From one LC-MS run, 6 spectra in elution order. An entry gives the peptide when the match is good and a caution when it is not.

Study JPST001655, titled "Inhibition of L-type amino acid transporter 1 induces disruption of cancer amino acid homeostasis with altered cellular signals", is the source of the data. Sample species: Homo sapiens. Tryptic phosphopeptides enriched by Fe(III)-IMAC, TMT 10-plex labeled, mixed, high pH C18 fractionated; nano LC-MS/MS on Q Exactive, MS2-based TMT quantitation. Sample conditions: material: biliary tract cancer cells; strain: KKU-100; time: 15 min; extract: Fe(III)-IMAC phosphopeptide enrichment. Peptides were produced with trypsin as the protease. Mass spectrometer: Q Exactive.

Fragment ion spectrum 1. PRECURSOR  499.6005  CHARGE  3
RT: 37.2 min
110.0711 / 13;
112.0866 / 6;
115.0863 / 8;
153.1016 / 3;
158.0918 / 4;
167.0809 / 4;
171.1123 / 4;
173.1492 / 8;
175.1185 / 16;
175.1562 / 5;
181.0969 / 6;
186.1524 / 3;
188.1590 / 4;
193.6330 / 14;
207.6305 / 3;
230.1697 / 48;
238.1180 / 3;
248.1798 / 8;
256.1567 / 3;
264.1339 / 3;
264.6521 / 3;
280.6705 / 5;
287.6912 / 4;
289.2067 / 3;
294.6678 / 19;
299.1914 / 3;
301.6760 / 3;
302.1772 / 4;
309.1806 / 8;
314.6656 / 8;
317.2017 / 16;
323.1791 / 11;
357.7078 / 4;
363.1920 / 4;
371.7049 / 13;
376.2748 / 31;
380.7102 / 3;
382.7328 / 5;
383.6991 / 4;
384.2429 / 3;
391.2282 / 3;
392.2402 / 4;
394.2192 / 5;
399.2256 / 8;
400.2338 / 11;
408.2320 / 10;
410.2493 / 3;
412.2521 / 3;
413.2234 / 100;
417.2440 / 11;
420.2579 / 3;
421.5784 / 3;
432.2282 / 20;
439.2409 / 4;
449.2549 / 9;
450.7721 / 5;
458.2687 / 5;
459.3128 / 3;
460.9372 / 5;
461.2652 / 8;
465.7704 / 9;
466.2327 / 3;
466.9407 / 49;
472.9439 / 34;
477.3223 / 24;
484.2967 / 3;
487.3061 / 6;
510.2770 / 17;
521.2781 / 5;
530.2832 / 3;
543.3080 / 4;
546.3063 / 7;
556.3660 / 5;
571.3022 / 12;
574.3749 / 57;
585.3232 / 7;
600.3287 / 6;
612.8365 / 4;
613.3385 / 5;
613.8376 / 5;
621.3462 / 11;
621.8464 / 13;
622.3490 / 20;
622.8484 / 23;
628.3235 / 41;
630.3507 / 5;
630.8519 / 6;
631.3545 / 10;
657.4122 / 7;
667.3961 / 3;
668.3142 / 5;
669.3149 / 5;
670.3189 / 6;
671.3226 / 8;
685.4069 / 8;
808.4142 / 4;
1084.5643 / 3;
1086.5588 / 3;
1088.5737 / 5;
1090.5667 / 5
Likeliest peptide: [TMT6plex]-SDRGPT[Phospho]PTK[TMT6plex] (confident, 99%)
Monoisotopic mass: 1495.7802 Da
Precursor mass error: -0.3 ppm
Protein: Signal-induced proliferation-associated 1-like protein 1 (SIPA1L1, O43166)
Position in protein: 234-242
Observed mass: 1495.780 Da
Stretches of unproven order: none
Fragment matches:
413.2234	b(6)-H3PO4(2+)
574.3749	y(3)
466.9407	precursor-H3PO4(3+)
230.1697	cleaved tag
628.3235	b(4)-NH3
376.2748	y(1)
477.3223	y(2)
432.2282	b(2)
294.6678	b(3)(2+)
317.2017	b(1)
371.7049	b(5)(2+)
571.3022	b(3)-NH3
323.1791	b(4)(2+)
314.6656	b(4)-NH3(2+)
657.4122	y(4)-H3PO4
112.0866	Imm-R-NH3
556.3660	y(3)-H2O
287.6912	y(3)(2+)
363.1920	b(5)-NH3(2+)
484.2967	y(7)-H3PO4(2+)
289.2067	a(1)
459.3128	y(2)-H2O

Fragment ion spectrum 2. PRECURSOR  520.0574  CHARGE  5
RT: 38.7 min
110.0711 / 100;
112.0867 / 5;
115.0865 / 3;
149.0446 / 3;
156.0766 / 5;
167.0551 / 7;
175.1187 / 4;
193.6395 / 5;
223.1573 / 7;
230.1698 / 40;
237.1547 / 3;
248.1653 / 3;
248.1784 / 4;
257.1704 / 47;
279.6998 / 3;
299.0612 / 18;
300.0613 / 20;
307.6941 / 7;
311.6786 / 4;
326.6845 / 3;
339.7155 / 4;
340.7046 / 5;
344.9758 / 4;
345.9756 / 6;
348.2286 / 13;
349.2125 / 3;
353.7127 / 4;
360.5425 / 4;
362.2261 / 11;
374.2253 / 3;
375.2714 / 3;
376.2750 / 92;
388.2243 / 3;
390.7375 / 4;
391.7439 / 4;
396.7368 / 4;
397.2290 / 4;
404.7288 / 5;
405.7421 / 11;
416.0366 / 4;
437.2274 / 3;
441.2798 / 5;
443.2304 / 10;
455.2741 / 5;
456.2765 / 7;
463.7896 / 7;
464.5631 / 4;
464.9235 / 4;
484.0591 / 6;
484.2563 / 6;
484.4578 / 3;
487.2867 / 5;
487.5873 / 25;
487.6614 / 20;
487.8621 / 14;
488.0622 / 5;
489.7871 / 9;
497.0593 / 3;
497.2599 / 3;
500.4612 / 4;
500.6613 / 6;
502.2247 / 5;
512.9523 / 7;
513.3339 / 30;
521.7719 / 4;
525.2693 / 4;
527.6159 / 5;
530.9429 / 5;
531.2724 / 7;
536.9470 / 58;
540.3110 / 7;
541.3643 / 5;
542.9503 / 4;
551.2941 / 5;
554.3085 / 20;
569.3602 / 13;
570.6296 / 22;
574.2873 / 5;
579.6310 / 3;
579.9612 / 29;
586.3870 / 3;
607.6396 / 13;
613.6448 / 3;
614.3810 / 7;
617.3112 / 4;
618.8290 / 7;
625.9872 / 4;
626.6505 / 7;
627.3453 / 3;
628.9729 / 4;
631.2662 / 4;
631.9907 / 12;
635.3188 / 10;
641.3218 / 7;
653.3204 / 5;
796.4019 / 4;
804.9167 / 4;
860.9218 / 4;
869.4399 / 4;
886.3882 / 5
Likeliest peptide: [TMT6plex]-RSLHSVS[Phospho]EERTDEM[Oxidation]THK[TMT6plex] (leaning, 75%) / [TMT6plex]-RSLHS[Phospho]VSEERTDEM[Oxidation]THK[TMT6plex] (doubtful, 20%)
Positional isomers that this scan does not fully resolve.
Protein: Protein ELYS (AHCTF1, Q8WYP5)
Position in protein: 2059-2075
Observed mass: 2595.251 Da
Fragment matches, taking the likeliest candidate:
110.0711	Imm-H
376.2750	y(1)
257.1704	y(2)(2+)
230.1698	cleaved tag
513.3339	y(2)
554.3085	b(8)-H3PO4(2+)
569.3602	b(3)-NH3
362.2261	b(4)(2+)
405.7421	b(5)(2+)
489.7871	b(7)-H3PO4(2+)
618.8290	b(9)-H3PO4(2+)
456.2765	b(2)-NH3
307.6941	y(3)(2+)
614.3810	y(3)
500.6613	precursor-H3PO4(5+) 13C
502.2247	int(ERTD)
193.6395	b(1)(2+)
112.0867	Imm-R-NH3
455.2741	b(6)(2+)
396.7368	b(5)-H2O(2+)
500.4612	precursor-H3PO4(5+)
397.2290	b(5)-NH3(2+)
353.7127	b(4)-NH3(2+)
869.4399	b(13)-H3PO4(2+)
464.5631	y(9)(3+)
804.9167	b(12)-H3PO4(2+)
586.3870	b(3)
237.1547	b(2)(2+)

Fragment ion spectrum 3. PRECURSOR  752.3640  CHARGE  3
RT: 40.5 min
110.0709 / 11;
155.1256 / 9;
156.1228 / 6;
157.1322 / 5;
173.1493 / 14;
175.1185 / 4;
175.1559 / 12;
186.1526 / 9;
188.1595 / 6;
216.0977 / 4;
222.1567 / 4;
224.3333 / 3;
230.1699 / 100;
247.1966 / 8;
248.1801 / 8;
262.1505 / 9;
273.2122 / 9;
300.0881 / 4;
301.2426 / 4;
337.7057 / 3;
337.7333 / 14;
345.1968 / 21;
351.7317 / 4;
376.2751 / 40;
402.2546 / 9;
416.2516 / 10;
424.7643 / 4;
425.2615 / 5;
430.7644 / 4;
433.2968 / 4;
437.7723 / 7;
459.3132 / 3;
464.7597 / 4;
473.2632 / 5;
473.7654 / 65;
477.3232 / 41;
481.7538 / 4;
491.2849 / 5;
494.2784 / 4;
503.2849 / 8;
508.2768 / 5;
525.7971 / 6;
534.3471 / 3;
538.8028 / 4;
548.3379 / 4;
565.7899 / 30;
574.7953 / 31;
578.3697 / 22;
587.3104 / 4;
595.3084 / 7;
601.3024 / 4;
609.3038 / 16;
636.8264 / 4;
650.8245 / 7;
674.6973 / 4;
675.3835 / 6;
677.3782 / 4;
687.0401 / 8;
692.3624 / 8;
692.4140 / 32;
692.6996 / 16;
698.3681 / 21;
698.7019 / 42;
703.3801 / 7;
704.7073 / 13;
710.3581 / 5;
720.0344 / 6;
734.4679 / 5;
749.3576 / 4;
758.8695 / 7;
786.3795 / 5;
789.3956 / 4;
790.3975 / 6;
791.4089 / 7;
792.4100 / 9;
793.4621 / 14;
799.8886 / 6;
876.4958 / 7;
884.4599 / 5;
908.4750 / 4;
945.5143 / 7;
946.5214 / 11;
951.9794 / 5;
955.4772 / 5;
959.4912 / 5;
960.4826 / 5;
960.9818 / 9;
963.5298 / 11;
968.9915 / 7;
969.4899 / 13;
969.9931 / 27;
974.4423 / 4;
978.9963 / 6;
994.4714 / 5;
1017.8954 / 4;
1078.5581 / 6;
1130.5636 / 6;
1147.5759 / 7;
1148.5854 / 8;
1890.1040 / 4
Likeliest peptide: [TMT6plex]-DK[TMT6plex]EDSDS[Phospho]M[Oxidation]TNTTK[TMT6plex] (tentative, 50%) / [TMT6plex]-DK[TMT6plex]EDS[Phospho]DSM[Oxidation]TNTTK[TMT6plex] (tentative, 50%)
Positional isomers that this scan does not fully resolve.
Protein: Protein AHNAK2 (AHNAK2, Q8IVF2)
Position in protein: 635-647
Observed mass: 2254.070 Da
Fragment matches, taking the likeliest candidate:
230.1699	cleaved tag
473.7654	b(4)(2+)
477.3232	y(2)
376.2751	y(1)
692.4140	y(4)
574.7953	b(6)(2+)
565.7899	b(6)-H2O(2+)
578.3697	y(3)
345.1968	b(1)
609.3038	b(7)-H3PO4(2+)
793.4621	y(5)
946.5214	b(4)
416.2516	b(3)(2+)
1148.5854	b(6)
876.4958	y(6)-CH4SO
1130.5636	b(6)-H2O
675.3835	y(4)-NH3
508.2768	b(5)-H2O(2+)
464.7597	b(4)-H2O(2+)
351.7317	b(2)(2+)
337.7057	y(4)-H2O(2+)
459.3132	y(2)-H2O

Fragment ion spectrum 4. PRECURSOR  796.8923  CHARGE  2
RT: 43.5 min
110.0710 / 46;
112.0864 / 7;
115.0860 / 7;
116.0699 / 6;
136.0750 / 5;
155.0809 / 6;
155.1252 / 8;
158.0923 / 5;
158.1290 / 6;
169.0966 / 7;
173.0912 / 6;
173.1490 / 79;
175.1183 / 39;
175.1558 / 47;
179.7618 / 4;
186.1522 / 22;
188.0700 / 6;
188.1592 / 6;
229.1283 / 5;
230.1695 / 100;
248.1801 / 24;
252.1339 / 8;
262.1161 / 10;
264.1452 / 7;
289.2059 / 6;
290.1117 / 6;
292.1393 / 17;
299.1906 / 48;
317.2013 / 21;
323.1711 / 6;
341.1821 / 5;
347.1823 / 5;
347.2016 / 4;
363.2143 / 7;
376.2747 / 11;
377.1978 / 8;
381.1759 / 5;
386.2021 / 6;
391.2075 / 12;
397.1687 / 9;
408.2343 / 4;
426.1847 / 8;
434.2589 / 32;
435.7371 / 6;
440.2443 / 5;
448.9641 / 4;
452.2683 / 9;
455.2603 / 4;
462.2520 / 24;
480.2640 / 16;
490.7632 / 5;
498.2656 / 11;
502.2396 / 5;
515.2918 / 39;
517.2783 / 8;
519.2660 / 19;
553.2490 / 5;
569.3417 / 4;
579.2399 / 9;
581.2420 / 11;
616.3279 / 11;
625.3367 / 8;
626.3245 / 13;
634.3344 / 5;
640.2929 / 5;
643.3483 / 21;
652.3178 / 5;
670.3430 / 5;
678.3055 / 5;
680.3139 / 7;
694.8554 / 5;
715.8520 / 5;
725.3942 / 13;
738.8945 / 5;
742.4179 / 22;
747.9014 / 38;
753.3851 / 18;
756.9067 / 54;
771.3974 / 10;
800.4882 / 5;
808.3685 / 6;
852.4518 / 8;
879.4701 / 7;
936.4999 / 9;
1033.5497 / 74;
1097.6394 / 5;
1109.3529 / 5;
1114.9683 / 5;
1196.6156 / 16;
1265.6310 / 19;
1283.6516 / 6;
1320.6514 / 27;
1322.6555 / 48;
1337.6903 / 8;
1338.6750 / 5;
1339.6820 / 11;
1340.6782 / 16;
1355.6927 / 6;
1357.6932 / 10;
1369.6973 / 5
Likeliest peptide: [TMT6plex]-S[Phospho]YPGHVQPATAR (confident, 99%)
Monoisotopic mass: 1591.7711 Da
Precursor mass error: -0.7 ppm
Protein: Protein Hook homolog 3 (HOOK3, Q86VS8)
Position in protein: 707-718
Observed mass: 1591.770 Da
Stretches of unproven order: P8-A9, T10-A11
Fragment matches:
230.1695	cleaved tag
1033.5497	y(10)
110.0710	Imm-H
175.1183	y(1)
515.2918	y(5)
747.9014	precursor-H3PO4(2+)
462.2520	b(2)-H3PO4
742.4179	y(7)
643.3483	y(6)
519.2660	int(PGHVQ)
753.3851	b(5)-H3PO4
292.1393	int(PGH)
1196.6156	y(11)
725.3942	y(7)-NH3
626.3245	y(6)-NH3
391.2075	int(PGHV)
616.3279	b(4)-H3PO4
498.2656	y(5)-NH3
936.4999	y(9)
397.1687	b(1)
517.2783	y(10)(2+)
625.3367	y(6)-H2O
852.4518	b(6)-H3PO4
112.0864	Imm-R-NH3
879.4701	y(8)
229.1283	y(2)-NH3
136.0750	Imm-Y
158.0923	y(1)-NH3
341.1821	int(PATA)
490.7632	b(7)-H3PO4(2+)
440.2443	y(8)(2+)
347.2016	y(3)

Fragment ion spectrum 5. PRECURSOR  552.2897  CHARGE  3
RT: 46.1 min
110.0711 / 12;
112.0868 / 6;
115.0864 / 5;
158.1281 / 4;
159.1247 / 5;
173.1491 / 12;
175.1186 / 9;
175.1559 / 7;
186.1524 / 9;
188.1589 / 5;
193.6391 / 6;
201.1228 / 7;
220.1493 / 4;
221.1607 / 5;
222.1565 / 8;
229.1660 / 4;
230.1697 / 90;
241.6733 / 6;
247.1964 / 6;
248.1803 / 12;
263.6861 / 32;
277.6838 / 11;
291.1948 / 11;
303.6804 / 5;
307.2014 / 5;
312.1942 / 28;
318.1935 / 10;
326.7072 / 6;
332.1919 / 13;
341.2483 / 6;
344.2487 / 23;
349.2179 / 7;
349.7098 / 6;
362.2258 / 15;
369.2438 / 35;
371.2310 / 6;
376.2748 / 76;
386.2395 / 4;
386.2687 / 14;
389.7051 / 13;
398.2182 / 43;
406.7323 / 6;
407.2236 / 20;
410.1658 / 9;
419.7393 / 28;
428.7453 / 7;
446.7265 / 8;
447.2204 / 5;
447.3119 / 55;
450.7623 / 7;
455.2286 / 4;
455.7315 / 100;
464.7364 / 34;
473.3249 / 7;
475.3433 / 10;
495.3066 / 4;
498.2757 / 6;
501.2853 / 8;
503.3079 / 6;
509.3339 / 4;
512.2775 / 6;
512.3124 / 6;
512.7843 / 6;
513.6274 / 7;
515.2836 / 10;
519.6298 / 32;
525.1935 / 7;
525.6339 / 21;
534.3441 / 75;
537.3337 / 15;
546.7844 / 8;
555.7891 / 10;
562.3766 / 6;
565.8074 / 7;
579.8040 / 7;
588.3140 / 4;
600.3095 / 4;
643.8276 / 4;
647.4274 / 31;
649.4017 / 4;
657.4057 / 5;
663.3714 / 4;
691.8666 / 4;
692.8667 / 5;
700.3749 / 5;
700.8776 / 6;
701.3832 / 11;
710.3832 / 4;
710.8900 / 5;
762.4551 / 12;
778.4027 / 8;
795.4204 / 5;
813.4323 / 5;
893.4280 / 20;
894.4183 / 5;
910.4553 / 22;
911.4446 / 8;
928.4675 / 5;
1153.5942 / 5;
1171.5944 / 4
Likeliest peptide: [TMT6plex]-RPAS[Phospho]GDDLSAK[TMT6plex] (confident, 99%)
Monoisotopic mass: 1653.8493 Da
Precursor mass error: -1.2 ppm
Protein: DCN1-like protein 4 (DCUN1D4, Q92564)
Position in protein: 68-78
Observed mass: 1653.847 Da
Stretches of unproven order: P2-A3, S4-D6
Fragment matches:
455.7315	b(7)-H3PO4(2+)
230.1697	cleaved tag
376.2748	y(1)
534.3441	y(3)
447.3119	y(2)
398.2182	b(6)-H3PO4(2+)
519.6298	precursor-H3PO4(3+)
647.4274	y(4)
312.1942	b(4)-H3PO4(2+)
910.4553	b(7)-H3PO4
537.3337	b(3)-NH3
386.2687	b(1)
762.4551	y(5)
277.6838	b(3)(2+)
555.7891	b(9)-H3PO4(2+)
201.1228	int(LS)
112.0868	Imm-R-NH3
512.7843	b(8)-H3PO4(2+) 13C
512.2775	b(8)-H3PO4(2+)
193.6391	b(1)(2+)

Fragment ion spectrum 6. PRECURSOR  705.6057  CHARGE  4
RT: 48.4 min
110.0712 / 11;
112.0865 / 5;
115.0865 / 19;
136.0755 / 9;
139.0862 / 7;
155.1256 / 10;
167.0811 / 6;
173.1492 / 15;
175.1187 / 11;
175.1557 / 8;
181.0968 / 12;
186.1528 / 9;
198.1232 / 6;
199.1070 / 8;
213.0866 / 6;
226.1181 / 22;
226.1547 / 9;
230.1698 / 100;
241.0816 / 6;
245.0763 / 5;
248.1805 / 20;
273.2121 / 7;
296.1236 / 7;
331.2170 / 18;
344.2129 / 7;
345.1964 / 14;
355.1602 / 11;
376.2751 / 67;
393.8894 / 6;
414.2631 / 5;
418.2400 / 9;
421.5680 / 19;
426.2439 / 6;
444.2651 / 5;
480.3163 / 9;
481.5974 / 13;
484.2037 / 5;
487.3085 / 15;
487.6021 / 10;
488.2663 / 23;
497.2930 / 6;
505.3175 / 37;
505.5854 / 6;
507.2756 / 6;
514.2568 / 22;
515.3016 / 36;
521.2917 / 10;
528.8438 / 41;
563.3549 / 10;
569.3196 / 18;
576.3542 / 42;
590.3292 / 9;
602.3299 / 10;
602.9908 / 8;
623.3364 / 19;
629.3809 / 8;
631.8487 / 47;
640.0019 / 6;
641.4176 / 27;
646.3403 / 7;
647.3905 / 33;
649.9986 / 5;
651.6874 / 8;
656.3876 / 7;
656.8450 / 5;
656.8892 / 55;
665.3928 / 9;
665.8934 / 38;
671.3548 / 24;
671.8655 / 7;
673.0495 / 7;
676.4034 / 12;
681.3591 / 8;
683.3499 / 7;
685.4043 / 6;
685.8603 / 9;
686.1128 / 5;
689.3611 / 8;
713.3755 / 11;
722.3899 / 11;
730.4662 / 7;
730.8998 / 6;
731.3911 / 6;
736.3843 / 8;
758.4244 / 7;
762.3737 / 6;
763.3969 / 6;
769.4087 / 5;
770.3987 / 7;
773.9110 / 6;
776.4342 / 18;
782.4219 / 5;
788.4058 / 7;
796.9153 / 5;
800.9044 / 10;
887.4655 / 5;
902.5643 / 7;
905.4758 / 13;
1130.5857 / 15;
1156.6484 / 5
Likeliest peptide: [TMT6plex]-NSGPQGPRRT[Phospho]PTMPQEEAAEK[TMT6plex] (fairly confident, 95%)
Monoisotopic mass: 2818.3839 Da
Precursor mass error: +3.5 ppm
Protein: Isoform 2 of Cyclin-dependent kinase 12 (CDK12, Q9NYV4-2)
Position in protein: 1235-1255
Observed mass: 2818.394 Da
Stretches of unproven order: S2-G3, P4-Q5, P7-R9, T10-M13, P14-Q15
Fragment matches:
230.1698	cleaved tag
376.2751	y(1)
631.8487	b(10)-H3PO4(2+)
576.3542	y(3)
505.3175	y(2)
647.3905	y(4)
488.2663	b(3)
776.4342	y(5)
1130.5857	y(8)
487.3085	y(2)-H2O
905.4758	y(6)
713.3755	b(5)
355.1602	int(PQE)
590.3292	b(9)(2+)
629.3809	y(4)-H2O
770.3987	b(6)
344.2129	b(1)
758.4244	y(5)-H2O
393.8894	b(9)(3+)
730.8998	b(12)-H3PO4(2+)
887.4655	y(6)-H2O
112.0865	Imm-R-NH3
484.2037	int(PQEE)